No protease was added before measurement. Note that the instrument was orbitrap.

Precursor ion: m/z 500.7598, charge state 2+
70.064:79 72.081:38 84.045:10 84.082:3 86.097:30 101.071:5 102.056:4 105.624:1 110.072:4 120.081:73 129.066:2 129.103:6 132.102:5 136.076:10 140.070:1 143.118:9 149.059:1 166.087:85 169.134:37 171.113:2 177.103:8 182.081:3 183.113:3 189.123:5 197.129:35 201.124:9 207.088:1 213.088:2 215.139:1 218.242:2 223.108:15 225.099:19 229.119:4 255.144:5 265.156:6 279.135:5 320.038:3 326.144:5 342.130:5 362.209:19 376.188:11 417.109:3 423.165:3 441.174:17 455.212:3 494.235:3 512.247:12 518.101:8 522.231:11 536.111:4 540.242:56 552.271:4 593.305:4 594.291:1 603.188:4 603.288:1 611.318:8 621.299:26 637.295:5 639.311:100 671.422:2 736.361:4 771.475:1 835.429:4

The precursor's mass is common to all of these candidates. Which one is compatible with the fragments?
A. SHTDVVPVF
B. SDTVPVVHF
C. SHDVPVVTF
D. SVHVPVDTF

Pick A, SHTDVVPVF.

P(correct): 99%
Peak assignments:
166.087  y(1)
265.156  y(2)
362.209  y(3)
225.099  b(2)
326.144  b(3)
441.174  b(4)
540.242  b(5)
639.311  b(6)
736.361  b(7)
835.429  b(8)
207.088  b(2)-H2O
423.165  b(4)-H2O
522.231  b(5)-H2O
621.299  b(6)-H2O
512.247  a(5)
611.318  a(6)
169.134  VP-CO internal
197.129  VP internal
70.064  immonium P
72.081  immonium V
110.072  immonium H
120.081  immonium F